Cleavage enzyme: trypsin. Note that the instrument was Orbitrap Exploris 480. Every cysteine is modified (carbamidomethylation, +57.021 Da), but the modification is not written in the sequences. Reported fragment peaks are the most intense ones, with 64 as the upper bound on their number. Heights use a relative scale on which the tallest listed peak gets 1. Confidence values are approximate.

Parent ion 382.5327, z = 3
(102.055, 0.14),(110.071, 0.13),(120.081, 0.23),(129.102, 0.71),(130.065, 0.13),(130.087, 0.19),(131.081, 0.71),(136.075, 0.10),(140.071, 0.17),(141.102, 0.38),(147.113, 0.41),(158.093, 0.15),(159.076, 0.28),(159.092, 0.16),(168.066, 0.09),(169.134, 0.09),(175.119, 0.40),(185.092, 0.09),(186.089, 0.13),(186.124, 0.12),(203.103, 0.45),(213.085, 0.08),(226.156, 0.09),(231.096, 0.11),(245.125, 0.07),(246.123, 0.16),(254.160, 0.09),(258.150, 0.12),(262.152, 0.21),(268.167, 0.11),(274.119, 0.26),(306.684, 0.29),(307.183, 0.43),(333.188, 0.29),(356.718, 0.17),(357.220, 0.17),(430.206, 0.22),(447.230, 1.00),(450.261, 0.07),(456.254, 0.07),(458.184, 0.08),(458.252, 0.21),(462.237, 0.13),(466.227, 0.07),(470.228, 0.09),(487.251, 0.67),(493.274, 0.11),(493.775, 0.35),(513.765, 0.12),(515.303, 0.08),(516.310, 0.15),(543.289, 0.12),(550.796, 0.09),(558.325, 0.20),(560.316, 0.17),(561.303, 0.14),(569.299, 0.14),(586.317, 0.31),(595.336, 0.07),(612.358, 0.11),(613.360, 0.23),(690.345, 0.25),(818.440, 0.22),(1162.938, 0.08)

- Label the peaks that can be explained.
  {"imm. E": 102.06, "y1-H2O": 129.10, "y1-NH3": 130.09, "y1": 147.11, "imm. W": 159.09, "a2": 203.10, "b2-H2O": 213.09, "b2": 231.10, "b4": 456.25, "y7^2+": 458.25, "y3": 462.24, "y8-H2O^2+": 513.77, "y4-H2O": 543.29, "y4": 561.30, "y5": 690.35, "y6": 818.44}

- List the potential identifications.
  TEPKEVWEK
Probability correct: 99%

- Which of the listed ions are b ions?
  b2 and b4.

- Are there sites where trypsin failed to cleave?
  Missed cleavage count: 1; located after K4.

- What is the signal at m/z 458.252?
  The annotation at m/z 458.252 is y7^2+, which stands for the last 7 residues (PKEVWEK), charge 2+.